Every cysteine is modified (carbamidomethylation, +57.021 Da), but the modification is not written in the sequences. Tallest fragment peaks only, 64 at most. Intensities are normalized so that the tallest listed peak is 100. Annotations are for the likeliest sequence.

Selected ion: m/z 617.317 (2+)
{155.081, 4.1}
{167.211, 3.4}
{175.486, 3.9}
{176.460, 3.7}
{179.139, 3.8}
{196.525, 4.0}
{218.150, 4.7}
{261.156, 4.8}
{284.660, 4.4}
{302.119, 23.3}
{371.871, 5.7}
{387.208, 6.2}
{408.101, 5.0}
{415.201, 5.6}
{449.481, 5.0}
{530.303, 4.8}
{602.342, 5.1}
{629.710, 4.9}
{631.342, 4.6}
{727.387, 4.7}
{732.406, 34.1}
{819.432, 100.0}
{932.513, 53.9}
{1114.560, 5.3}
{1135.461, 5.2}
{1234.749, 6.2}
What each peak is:
y(5): 530.303
y(7): 732.406
y(8): 819.432
y(9): 932.513
b(2): 155.081
b(3): 302.119
b(4): 415.201
a(4): 387.208
Potential peptides: {"GPM(ox)ISTTGQIGR": "99%"}
Theoretical neutral mass: 1232.6183 Da; Share of listed intensity explained: 73%; Backbone bonds with an ion: 5 of 11; Neutral mass: 1232.619 Da

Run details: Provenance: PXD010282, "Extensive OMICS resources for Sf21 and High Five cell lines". Species in the dataset: Spodoptera frugiperda and Trichoplusia ni. Sample conditions: strain: High Five; material: cells; extract: tryptic peptides, high pH reversed-phase prefractionated; method: MaxQuant Andromeda peak list, HCD FTMS. The digest was prepared with trypsin. These are deconvoluted peaks, so an ion of higher charge, the precursor included, can appear at its 1+ m/z.